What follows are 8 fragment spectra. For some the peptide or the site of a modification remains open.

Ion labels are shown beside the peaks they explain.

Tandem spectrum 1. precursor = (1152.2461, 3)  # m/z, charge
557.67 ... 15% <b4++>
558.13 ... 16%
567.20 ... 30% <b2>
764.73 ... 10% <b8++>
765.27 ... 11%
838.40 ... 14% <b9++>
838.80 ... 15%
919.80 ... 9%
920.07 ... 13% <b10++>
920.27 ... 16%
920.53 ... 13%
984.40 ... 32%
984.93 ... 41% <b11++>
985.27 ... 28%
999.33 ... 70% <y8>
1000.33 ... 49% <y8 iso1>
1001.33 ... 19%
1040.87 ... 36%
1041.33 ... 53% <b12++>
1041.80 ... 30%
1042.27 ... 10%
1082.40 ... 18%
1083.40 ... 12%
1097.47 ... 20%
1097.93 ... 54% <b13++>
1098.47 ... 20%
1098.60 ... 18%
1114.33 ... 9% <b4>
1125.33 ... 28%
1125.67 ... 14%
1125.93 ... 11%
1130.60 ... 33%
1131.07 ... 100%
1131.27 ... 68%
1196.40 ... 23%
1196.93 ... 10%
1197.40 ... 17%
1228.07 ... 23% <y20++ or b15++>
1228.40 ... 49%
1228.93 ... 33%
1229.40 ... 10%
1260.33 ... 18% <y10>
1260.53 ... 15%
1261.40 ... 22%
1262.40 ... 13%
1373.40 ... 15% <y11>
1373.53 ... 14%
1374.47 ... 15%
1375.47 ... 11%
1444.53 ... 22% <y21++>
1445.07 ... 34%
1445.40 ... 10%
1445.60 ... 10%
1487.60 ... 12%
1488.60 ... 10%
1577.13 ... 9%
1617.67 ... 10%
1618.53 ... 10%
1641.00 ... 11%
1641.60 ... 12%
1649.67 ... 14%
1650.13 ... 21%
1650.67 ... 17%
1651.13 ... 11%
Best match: [TMTpro]-FN[Deamidated]K[TMTpro]DQQSAFYEILNM[Oxidation]PNLNEEQR as its M+1 isotope, probability 25%; [TMTpro]-FN[Deamidated]K[TMTpro]DQQSAFYEILNM[Oxidation]PNLN[Deamidated]EEQR, probability 25%; [TMTpro]-FN[Deamidated]K[TMTpro]DQQSAFYEILNM[Oxidation]PN[Deamidated]LNEEQR, probability 15%; [TMTpro]-FN[Deamidated]K[TMTpro]DQQSAFYEILNM[Oxidation]PNLNEEQ[Deamidated]R, probability 10%; something unlisted, probability 25%

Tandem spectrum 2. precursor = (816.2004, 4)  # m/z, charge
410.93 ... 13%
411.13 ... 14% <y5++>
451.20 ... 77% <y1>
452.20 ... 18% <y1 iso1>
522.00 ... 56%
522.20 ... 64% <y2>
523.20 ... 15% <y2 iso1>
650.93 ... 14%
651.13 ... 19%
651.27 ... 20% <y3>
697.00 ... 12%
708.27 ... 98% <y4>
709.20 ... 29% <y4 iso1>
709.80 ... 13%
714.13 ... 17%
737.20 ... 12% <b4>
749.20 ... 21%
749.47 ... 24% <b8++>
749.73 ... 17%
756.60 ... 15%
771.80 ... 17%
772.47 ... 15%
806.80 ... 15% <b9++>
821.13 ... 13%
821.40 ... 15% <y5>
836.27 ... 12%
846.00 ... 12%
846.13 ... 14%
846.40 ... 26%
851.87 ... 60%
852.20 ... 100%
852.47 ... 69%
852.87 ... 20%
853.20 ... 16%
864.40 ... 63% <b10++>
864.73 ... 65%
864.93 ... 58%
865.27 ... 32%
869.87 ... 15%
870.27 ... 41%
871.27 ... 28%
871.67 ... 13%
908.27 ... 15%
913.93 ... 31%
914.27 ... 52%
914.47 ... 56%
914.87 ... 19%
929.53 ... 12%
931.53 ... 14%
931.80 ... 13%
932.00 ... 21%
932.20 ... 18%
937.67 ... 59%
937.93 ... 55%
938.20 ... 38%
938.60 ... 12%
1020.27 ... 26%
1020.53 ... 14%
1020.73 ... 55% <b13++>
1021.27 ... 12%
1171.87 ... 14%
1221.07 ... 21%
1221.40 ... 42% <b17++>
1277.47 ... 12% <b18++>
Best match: [TMTpro]-N[Deamidated]GFIQSLK[TMTpro]DDPSQSTNVLGEAK[TMTpro], probability 95%
Formula: C124[13C]21H236N30[15N]6O47
Theoretical neutral mass: 3260.7710 Da
Explained intensity: 30%
Protein: Immunoglobulin G-binding protein A (spa, P38507)

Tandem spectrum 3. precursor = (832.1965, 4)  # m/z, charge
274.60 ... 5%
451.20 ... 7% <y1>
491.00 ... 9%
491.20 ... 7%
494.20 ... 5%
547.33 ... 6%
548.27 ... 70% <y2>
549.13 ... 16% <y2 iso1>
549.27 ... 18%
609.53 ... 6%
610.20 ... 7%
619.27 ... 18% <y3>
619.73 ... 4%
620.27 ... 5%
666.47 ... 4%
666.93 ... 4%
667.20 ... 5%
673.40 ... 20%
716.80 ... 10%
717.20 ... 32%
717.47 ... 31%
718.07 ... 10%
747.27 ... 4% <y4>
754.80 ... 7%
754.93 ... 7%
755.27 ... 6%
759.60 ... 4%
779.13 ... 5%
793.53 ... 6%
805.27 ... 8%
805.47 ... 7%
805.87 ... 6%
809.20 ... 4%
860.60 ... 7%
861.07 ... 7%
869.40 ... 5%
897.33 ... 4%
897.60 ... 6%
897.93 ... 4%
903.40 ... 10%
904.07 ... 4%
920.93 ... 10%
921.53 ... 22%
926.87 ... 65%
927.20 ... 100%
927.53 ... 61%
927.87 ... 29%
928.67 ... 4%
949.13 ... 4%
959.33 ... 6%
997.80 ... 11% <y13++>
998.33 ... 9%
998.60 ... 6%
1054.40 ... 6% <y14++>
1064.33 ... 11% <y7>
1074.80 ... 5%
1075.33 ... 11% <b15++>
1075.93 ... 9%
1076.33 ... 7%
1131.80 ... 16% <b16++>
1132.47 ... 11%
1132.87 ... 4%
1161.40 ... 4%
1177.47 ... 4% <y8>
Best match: [TMTpro]-DDPSQSANVLGEAQK[TMTpro]LN[Deamidated]DSQAPK[TMTpro], probability 75%; [TMTpro]-DDPSQSANVLGEAQK[TMTpro]LNDSQ[Deamidated]APK[TMTpro], probability 10%; something unlisted, probability 15%
The doubt is over which residue is modified.
Protein: Immunoglobulin G-binding protein A (spa, P38507)

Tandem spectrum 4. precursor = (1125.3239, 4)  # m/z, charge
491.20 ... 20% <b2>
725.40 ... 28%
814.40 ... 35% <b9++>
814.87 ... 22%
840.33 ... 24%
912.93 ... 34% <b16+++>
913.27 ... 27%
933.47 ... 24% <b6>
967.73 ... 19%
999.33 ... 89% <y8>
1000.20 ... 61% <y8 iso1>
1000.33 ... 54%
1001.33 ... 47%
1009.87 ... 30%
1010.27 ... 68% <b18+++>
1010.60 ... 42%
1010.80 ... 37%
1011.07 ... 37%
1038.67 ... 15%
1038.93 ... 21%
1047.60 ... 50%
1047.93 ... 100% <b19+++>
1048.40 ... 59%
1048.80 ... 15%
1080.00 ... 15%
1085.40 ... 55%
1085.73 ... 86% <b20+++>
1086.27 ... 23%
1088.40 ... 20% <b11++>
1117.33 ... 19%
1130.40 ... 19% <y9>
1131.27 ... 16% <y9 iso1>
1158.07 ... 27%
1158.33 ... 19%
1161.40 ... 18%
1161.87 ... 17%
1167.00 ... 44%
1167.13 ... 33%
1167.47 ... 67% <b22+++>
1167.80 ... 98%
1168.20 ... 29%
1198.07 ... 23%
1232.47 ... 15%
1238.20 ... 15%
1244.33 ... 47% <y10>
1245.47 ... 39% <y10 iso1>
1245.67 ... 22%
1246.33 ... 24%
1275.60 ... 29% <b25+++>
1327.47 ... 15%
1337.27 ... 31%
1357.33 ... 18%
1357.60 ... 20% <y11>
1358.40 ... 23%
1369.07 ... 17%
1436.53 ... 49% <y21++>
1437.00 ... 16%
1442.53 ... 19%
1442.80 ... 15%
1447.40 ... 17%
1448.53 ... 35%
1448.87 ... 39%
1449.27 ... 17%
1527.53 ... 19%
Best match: [TMTpro]-ADAQQN[Deamidated]K[TMTpro]FN[Deamidated]K[TMTpro]DQQSAFYEILNMPNLNEEQR, probability 30%; [TMTpro]-ADAQQ[Deamidated]NK[TMTpro]FN[Deamidated]K[TMTpro]DQQSAFYEILNMPNLNEEQR, probability 10%; [TMTpro]-ADAQ[Deamidated]QNK[TMTpro]FN[Deamidated]K[TMTpro]DQQSAFYEILNMPNLNEEQR, probability 10%; something unlisted, probability 50%
The doubt is over which residue is modified.

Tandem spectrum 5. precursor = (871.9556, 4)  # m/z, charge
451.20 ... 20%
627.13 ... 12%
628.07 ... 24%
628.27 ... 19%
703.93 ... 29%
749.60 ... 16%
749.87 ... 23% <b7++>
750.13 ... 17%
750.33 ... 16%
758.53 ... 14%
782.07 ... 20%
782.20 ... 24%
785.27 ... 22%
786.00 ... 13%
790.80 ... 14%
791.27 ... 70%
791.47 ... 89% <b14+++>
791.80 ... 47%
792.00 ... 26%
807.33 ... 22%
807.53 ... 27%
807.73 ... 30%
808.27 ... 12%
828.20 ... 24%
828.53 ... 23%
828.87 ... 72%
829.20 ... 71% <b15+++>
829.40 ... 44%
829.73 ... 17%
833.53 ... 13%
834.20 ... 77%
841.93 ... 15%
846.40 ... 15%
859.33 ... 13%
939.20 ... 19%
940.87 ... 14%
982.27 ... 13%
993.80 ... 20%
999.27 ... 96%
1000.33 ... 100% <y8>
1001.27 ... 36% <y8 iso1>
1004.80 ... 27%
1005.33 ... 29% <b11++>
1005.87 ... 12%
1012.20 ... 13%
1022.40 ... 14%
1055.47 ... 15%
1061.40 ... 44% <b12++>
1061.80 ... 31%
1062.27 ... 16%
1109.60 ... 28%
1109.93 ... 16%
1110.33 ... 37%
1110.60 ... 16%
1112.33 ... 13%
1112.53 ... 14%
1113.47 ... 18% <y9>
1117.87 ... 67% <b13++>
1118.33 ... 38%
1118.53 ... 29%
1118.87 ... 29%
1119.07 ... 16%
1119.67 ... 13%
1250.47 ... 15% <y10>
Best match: [TMTpro]-FNK[TMTpro]EQQN[Deamidated]AFYEILHLPN[Deamidated]LNEEQR, probability 15%; [TMTpro]-FNK[TMTpro]EQQN[Deamidated]AFYEILHLPNLN[Deamidated]EEQR, probability 15%; [TMTpro]-FNK[TMTpro]EQQ[Deamidated]N[Deamidated]AFYEILHLPNLNEEQR, probability 10%; [TMTpro]-FNK[TMTpro]EQQN[Deamidated]AFYEILHLPNLNEEQ[Deamidated]R, probability 10%; something unlisted, probability 50%
The doubt is over which residue is modified.

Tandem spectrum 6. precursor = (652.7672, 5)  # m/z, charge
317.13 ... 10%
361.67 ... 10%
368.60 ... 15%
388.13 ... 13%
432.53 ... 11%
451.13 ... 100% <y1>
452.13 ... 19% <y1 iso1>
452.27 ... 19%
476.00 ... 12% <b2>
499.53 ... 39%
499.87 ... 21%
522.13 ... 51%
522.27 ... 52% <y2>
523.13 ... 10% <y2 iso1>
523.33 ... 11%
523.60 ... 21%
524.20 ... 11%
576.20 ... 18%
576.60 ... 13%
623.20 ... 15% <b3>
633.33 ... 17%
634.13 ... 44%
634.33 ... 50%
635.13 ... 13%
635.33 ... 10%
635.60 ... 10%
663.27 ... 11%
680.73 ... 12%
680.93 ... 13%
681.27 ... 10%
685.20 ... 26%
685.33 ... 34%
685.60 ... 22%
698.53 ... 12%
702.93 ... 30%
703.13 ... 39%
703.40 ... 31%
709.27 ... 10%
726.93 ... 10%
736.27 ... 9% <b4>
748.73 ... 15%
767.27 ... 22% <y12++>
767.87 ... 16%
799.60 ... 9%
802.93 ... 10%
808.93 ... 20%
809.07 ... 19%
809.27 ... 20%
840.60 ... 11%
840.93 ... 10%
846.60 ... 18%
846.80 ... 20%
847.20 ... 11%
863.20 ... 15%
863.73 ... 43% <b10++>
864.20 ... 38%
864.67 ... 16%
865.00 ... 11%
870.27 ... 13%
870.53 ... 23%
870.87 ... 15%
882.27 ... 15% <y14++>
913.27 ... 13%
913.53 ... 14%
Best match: [TMTpro]-NGFIQSLK[TMTpro]DDPSQSAN[Deamidated]LLAEAK[TMTpro], probability 25%; [TMTpro]-NGFIQSLK[TMTpro]DDPSQ[Deamidated]SANLLAEAK[TMTpro], probability 10%; [TMTpro]-NGFIQSLK[TMTpro]DDPSQSANLLAEAK[TMTpro] as its M+1 isotope, probability 10%; something unlisted, probability 55%

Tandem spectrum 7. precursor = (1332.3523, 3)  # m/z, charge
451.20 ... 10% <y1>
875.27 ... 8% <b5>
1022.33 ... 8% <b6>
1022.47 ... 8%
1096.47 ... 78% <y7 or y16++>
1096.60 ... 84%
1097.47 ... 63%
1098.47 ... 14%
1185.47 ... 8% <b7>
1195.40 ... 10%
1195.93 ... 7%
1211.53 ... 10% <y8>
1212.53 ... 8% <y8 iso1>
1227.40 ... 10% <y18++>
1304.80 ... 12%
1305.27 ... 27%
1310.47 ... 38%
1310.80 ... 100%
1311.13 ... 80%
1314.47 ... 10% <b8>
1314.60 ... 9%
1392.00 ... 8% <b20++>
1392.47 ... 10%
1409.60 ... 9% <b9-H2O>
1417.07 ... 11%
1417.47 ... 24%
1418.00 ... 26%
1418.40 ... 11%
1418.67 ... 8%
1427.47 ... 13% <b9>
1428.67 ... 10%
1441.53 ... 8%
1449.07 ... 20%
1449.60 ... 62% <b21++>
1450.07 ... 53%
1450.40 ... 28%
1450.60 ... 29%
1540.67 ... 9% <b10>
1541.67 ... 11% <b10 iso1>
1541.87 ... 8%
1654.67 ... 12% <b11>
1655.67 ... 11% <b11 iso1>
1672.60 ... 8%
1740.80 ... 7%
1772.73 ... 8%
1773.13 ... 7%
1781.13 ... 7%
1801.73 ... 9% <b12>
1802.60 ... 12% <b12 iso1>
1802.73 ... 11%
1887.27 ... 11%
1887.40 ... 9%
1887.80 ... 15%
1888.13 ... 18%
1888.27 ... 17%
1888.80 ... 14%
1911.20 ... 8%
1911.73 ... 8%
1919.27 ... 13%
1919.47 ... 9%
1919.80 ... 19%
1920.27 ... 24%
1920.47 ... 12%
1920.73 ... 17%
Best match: [TMTpro]-EQQNAFYEILNM[Oxidation]PNLNEEQRN[Deamidated]GFIQSLK[TMTpro] as its M+2 isotope, probability 30%; something unlisted, probability 70%

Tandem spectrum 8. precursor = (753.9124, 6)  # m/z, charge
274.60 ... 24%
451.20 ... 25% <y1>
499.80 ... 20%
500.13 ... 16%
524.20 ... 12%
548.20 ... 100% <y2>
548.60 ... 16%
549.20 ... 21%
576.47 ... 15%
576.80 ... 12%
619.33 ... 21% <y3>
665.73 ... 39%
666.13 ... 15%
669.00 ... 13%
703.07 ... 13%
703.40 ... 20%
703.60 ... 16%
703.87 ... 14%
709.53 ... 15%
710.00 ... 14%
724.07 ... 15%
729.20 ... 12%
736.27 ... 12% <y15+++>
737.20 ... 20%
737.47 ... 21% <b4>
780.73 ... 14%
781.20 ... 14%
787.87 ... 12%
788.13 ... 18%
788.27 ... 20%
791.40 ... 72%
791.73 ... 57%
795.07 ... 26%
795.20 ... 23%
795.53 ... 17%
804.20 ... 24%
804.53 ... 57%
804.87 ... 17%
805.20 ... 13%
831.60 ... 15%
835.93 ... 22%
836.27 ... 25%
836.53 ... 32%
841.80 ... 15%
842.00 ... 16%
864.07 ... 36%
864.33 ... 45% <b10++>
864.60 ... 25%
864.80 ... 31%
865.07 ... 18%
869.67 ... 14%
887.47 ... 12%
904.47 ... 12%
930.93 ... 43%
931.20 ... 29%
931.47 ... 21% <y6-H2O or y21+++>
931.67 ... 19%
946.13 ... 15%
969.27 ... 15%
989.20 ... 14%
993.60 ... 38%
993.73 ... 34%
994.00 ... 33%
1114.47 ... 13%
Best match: [TMTpro]-N[Deamidated]GFIQSLK[TMTpro]DDPSQSAN[Deamidated]VLGEAQK[TMTpro]LNDSQAPK[TMTpro], probability 15%; [TMTpro]-N[Deamidated]GFIQSLK[TMTpro]DDPSQ[Deamidated]SANVLGEAQK[TMTpro]LNDSQAPK[TMTpro], probability 5%; [TMTpro]-NGFIQSLK[TMTpro]DDPSQ[Deamidated]SAN[Deamidated]VLGEAQK[TMTpro]LNDSQAPK[TMTpro], probability 5%; [TMTpro]-N[Deamidated]GFIQ[Deamidated]SLK[TMTpro]DDPSQSANVLGEAQK[TMTpro]LNDSQAPK[TMTpro], probability 5%; something unlisted, probability 70%
The doubt is over which residue is modified.

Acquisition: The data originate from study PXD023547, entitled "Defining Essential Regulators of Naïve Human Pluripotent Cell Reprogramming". Species sampled: Homo sapiens. The sample: material: pluripotent stem cell chromatin; extract: anti-PCGF3+5 chromatin immunoprecipitation (RIME). Peptides were generated by digestion with trypsin. MS2 spectra: CID, acquired on Orbitrap Fusion Lumos. Fragment tolerance: 0.5 m/z.